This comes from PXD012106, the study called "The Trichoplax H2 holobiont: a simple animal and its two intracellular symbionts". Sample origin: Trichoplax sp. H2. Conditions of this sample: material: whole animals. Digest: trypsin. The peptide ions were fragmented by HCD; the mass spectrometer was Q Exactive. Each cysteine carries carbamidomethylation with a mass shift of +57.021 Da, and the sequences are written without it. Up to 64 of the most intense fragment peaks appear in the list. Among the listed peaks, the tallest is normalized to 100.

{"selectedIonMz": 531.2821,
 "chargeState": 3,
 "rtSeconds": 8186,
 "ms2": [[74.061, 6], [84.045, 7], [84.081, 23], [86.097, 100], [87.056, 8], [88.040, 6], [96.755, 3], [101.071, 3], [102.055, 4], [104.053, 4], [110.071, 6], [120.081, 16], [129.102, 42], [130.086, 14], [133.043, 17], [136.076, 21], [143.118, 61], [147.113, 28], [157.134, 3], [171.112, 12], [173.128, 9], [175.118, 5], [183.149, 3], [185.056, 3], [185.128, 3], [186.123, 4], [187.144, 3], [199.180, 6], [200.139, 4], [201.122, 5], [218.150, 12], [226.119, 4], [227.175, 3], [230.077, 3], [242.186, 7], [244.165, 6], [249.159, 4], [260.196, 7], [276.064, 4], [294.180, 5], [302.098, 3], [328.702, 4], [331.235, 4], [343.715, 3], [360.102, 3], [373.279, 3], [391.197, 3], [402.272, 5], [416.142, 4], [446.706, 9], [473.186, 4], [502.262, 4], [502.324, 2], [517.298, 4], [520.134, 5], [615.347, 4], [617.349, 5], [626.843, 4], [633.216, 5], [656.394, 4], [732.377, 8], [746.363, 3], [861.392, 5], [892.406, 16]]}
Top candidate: LKLYNVDNDDAIAK (secure)
Modified residues: none | Formula: C70H114N18O24 | Theoretical neutral mass: 1590.8253 Da | Backbone bonds with an ion: 8 of 13 | Protein match: Stereocilin LRR domain-containing protein (TRIADDRAFT_63672, B3RPN8) | Residues: 751-764 | Neutral mass: 1590.824 Da | Residues the ladder does not order: L1-K2, L3-V6, N8-D9
Matched peaks: 147.11 is y1 | 74.06 is y1^2 | 218.15 is y2 | 331.24 is y3 | 402.27 is y4 | 517.30 is y5 | 746.36 is y7 | 861.39 is y8 | 242.19 is b2 | 129.10 is y1-H2O | 130.09 is y1-NH3 | 200.14 is y2-H2O | 201.12 is y2-NH3 | 615.35 is b5-NH3 | 302.10 is DDA internal | 391.20 is LYN internal | 416.14 is NDDA internal | 84.08 is immonium K-NH3 | 86.10 is immonium L/I | 87.06 is immonium N | 88.04 is immonium D | 136.08 is immonium Y
Likely co-fragmented peptide: GLCDDELIK, 2+, precursor 531.76. Ions: 171.11 is b2 | 260.20 is y2 | 373.28 is y3 | 502.32 is y4 | 617.35 is y5 | 732.38 is y6 | 892.41 is y7